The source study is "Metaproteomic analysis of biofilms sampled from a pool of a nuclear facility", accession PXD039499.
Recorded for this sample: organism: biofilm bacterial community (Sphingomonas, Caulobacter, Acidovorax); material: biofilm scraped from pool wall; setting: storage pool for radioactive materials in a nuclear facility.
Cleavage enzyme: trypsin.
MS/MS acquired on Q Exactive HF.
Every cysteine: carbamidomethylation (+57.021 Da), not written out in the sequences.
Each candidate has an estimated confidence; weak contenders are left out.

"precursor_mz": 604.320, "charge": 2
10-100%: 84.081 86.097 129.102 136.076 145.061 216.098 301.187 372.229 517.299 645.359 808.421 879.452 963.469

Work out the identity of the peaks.
517.299 is y4, 645.359 is y5 +Q, 808.421 is y6 +Y, 879.452 is y7 +A, 145.061 is b2 +SG, 216.098 is b3 +A, 129.102 is y1-H2O, 84.081 is K-NH3 immonium, 86.097 is L/I immonium, 136.076 is Y immonium

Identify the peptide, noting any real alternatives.
SGALAYQLQEK - near certain

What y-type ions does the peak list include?
y4, y5, y6 and y7.